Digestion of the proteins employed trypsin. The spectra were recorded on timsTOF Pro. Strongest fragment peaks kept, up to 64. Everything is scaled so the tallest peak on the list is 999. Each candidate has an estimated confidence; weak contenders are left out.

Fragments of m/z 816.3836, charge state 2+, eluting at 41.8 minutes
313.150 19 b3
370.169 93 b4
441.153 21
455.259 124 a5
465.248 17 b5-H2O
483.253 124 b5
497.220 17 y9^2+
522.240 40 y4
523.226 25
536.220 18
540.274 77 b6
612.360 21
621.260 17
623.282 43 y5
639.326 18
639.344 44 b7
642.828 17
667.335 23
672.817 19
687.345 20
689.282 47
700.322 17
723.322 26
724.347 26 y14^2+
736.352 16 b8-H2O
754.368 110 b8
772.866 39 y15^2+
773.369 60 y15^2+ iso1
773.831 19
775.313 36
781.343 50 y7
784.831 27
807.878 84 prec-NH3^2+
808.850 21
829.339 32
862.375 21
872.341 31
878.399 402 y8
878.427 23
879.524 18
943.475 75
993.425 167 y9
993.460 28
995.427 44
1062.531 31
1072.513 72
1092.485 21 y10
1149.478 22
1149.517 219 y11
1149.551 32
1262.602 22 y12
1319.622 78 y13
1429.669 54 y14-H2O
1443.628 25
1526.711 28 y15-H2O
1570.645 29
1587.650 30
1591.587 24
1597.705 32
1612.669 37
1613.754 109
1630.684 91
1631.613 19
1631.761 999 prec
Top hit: SPQGIGVDPGTTMTDR
Match confidence: 99%
Calculated monoisotopic mass: 1630.7621 Da
Mass error: -5.8 ppm
Intensity explained: 71%
Cleavages seen: 11 of 15
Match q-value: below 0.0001
Residues the ladder does not order: G10-T11, M13-R16